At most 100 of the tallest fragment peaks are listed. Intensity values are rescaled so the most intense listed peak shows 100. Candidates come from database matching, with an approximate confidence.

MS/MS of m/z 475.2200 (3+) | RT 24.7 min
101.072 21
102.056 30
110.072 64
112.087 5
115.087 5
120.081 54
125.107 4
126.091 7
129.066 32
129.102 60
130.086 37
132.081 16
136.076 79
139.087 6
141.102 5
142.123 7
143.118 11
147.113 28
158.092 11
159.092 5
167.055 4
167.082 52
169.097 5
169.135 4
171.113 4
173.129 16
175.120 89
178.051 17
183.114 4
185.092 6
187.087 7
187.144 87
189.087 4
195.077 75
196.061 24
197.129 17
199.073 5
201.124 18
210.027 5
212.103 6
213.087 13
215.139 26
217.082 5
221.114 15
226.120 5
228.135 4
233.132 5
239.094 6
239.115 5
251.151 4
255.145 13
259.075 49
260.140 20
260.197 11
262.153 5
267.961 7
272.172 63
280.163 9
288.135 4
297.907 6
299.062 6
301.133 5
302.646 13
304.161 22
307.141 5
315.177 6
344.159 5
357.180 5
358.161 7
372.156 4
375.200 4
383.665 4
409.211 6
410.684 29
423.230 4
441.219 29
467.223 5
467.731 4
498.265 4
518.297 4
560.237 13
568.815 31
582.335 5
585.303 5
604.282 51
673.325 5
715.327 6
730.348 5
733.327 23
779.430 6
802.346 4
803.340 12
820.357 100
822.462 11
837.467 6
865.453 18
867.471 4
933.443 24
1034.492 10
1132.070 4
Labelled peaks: y1 175.120; y2 304.161; y3 441.219; y3++ 221.114; y4 604.282; y4++ 302.646; y5 733.327; y6 820.357; y6++ 410.684; y7 933.443; y7++ 467.223; y8 1034.492; y1-NH3 158.092; y5-H2O++ 358.161; y6-H2O 802.346; y6-NH3 803.340; b2-CH4SO 213.087; b2-H2O 259.075; b3-H2O 372.156; b6-H2O 673.325; a1 102.056; H immonium 110.072; R-NH3 immonium 112.087; Y immonium 136.076
Best candidate: EM(ox)LTLSEYHER
Posterior probability: 90%
Also possible: none close
Formula: C60H94N16O22S | Mass error: -4.7 ppm | Intensity explained: 40% | From protein: Sperm-associated antigen 4 protein (SPAG4, Q9NPE6) | Order not shown by the fragments: E1-L3

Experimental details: The sample derives from Homo sapiens. Ejaculated human spermatozoa proteins fractionated and trypsin-digested; shotgun LC-MS/MS on Q Exactive instruments, with targeted LC-SRM and immunohistochemistry validation. Recorded for this sample: material: ejaculated spermatozoa. Protease for the digest: trypsin. Fragmentation technique: HCD.